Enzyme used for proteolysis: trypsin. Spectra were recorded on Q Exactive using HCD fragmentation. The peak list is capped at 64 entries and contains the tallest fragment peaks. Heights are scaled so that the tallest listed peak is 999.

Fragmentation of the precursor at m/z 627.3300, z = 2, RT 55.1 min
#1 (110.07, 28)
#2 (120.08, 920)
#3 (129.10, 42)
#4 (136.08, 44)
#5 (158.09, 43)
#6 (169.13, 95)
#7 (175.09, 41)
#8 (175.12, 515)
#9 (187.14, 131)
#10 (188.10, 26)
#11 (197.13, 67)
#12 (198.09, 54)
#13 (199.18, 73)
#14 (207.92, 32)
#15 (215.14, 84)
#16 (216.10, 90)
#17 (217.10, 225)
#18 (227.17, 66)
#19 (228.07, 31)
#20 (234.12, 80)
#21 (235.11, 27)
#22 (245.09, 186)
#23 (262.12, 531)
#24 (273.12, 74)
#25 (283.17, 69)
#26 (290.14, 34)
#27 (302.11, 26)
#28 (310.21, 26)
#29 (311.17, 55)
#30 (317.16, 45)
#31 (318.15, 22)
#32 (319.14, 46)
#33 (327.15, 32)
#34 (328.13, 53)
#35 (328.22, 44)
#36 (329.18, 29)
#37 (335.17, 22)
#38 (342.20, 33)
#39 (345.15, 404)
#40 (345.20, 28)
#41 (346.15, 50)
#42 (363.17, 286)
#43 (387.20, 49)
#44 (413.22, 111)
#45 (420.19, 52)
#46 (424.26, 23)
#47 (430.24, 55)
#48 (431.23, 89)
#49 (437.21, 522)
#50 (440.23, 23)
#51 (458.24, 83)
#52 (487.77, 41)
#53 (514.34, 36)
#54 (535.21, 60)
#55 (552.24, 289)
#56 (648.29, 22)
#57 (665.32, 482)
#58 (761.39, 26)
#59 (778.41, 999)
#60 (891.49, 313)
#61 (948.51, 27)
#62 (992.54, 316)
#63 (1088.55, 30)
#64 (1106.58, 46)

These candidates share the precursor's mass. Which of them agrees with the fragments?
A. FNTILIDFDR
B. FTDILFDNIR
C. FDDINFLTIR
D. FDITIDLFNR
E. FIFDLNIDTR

The answer is A, FNTILIDFDR. Looking at matched b and y ions, we get 11 for A, 2 for B, 2 for C, 2 for D and 2 for E.

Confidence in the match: high, 99%
Marked peaks: immonium F (120.08) | y1-NH3+ (158.09) | y1+ (175.12) | internal TI-CO (187.14) | internal NT-CO (188.10) | internal TI-H2O (197.13) | internal NT-H2O (198.09) | internal IL-CO (199.18) | internal TI (215.14) | internal NT (216.10) | internal IL (227.17) | a2+ (234.12) | b2-NH3+ (245.09) | b2+ (262.12) | y2-NH3+ (273.12) | y2+ (290.14) | internal TIL-H2O (310.21) | internal NTI-H2O (311.17) | internal TIL (328.22) | internal NTI (329.18) | a3+ (335.17) | internal LID (342.20) | b3-H2O+ (345.15) | b3+ (363.17) | y3-NH3+ (420.19) | y3+ (437.21) | b4-H2O+ (458.24) | y8-H2O++ (487.77) | y4-NH3+ (535.21) | y4+ (552.24) | y5-NH3+ (648.29) | y5+ (665.32) | y6+ (778.41) | y7+ (891.49) | y8+ (992.54) | y9+ (1106.58)